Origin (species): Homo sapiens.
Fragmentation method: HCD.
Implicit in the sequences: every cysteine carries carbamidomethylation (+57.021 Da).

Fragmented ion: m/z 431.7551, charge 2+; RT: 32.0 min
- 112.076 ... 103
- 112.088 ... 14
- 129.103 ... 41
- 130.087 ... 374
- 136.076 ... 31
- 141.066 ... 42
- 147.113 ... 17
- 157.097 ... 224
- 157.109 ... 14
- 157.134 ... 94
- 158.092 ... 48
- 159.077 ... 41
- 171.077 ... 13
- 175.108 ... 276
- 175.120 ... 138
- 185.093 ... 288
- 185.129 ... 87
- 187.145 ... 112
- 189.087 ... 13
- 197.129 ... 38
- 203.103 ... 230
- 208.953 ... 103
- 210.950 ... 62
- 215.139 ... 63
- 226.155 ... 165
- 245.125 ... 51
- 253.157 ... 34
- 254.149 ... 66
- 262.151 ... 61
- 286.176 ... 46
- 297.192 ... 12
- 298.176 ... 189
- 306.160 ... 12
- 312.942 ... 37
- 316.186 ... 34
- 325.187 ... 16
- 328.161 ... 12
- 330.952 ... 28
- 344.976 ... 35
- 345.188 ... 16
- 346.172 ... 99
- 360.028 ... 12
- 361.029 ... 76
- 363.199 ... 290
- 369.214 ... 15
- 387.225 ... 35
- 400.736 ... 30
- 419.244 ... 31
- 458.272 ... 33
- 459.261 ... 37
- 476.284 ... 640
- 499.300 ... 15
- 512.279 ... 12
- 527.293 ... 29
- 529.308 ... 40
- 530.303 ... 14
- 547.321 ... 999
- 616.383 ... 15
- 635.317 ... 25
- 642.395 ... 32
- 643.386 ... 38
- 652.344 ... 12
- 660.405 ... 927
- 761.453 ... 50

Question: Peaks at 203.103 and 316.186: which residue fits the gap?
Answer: A difference of 113.083 is observed; it matches leucine or isoleucine (L/I), residue mass 113.084.

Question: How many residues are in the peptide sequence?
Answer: Length: 8 residues.

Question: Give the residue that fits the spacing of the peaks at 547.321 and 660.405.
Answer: They sit 113.084 apart, and that matches leucine or isoleucine (L/I) (residue mass 113.084).

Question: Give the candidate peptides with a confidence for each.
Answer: TTLAITSR (prob. 99%)

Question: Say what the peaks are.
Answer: 547.321 -> y5, 660.405 -> y6, 476.284 -> y4, 363.199 -> y3, 185.093 -> b2-H2O, 175.108 -> a2, 203.103 -> b2, 298.176 -> b3-H2O, 175.120 -> y1, 187.145 -> internal-TL-CO, 346.172 -> y3-NH3, 157.134 -> internal-LA-CO, 185.129 -> internal-LA, 215.139 -> internal-TL, 262.151 -> y2, 245.125 -> y2-NH3, 761.453 -> y7, 158.092 -> y1-NH3, 286.176 -> internal-TLA, 529.308 -> y5-H2O, 197.129 -> internal-TL-H2O, 459.261 -> y4-NH3, 387.225 -> b4, 316.186 -> b3, 458.272 -> y4-H2O, 642.395 -> y6-H2O, 345.188 -> y3-H2O, 369.214 -> b4-H2O, 112.088 -> immonium R-NH3, 157.109 -> y1-H2O, 171.077 -> internal-TS-H2O, 189.087 -> internal-TS

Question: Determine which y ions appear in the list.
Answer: y1, y2, y3, y4, y5, y6 and y7.

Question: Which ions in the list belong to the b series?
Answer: b2, b3 and b4.

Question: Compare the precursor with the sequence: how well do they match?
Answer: The calculated value is m/z 431.7533, and the resulting error is +4.2 ppm.